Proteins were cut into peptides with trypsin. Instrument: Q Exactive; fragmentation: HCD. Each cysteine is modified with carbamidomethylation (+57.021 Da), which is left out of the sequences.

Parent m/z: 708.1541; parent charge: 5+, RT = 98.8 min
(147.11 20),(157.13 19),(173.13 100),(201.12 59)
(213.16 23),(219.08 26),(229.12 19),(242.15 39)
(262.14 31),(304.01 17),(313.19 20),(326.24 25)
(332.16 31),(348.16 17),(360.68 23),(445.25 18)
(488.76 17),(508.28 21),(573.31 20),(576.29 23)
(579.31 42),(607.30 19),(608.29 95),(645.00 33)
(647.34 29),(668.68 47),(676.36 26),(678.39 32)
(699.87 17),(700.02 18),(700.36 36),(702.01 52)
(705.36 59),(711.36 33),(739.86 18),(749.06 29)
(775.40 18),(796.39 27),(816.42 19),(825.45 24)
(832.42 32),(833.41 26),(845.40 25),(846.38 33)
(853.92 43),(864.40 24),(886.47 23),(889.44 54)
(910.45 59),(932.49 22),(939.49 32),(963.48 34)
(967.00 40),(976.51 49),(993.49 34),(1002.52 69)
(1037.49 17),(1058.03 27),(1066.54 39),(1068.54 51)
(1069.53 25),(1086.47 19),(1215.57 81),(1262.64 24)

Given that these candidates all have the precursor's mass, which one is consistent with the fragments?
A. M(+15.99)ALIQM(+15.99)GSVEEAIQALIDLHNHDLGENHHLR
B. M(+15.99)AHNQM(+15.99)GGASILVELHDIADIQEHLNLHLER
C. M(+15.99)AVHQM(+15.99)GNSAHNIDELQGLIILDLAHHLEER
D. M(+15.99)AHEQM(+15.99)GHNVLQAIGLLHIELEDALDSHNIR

Pick A, M(+15.99)ALIQM(+15.99)GSVEEAIQALIDLHNHDLGENHHLR.

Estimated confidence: almost certain
Assignments:
y17²⁺: 1002.52
y15²⁺: 910.45
y17³⁺: 668.68
y14²⁺: 853.92
y16²⁺: 967.00
y18²⁺: 1066.54
internal IQ: 242.15
b9: 963.48
b8-H2O: 846.38
y16³⁺: 645.00
y18³⁺: 711.36
b3: 332.16
y19³⁺: 749.06
y13²⁺: 796.39
y18-NH3²⁺: 1058.03
b2: 219.08
y5: 676.36
y7-NH3: 845.40
b8: 864.40
internal AIQ: 313.19
b5: 573.31
internal VE: 229.12
y15³⁺: 607.30
y12²⁺: 739.86
b4: 445.25
Probably mixed in: TVM(+15.99)ENFVAFVDK (2+, m/z 708.35): y1 147.11, b2 201.12, y2 262.14, b3 348.16, y4 508.28, y5 579.31, y6 678.39, y7 825.45, y9 1068.54, y10 1215.57